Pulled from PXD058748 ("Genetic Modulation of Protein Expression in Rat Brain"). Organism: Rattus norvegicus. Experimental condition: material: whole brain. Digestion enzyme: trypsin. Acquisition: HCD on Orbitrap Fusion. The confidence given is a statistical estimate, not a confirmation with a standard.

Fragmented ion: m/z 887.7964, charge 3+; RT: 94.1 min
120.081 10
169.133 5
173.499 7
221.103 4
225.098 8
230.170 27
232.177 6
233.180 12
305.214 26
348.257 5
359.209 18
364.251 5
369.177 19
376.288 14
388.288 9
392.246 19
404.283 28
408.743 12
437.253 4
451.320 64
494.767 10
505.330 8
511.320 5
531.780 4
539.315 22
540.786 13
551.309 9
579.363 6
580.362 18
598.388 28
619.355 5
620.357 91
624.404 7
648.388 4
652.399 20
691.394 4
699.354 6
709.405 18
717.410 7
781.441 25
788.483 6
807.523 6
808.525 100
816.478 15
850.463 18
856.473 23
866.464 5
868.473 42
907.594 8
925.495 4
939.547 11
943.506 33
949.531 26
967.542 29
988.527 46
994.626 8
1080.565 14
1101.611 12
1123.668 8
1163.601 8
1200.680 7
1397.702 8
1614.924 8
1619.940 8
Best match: [TMTpro]-VTDPVGDIVSFM[Oxidation]HSFEEK[TMTpro]
ID confidence: 0.99
Calculated mass: 2660.3653 Da; Order not fixed by the main ion series: G6-D7, S10-M12
Labelled peaks:
imm(F): 120.081
int HS: 225.098
intact tag: 305.214
int DPVG: 369.177
a1: 376.288
b1: 404.283
y1: 451.320
b2: 505.330
y6-H2O(2+): 531.780
y6(2+): 540.786
y2: 580.362
b3: 620.357
y3-H2O: 691.394
y3: 709.405
b4: 717.410
a5: 788.483
b5: 816.478
y4: 856.473
p-CH4SO(3+): 866.464
y5-H2O: 925.495
y5: 943.506
b7: 988.527
y6: 1080.565
b8: 1101.611
y7-CH4SO: 1163.601
b9: 1200.680
y9-CH4SO: 1397.702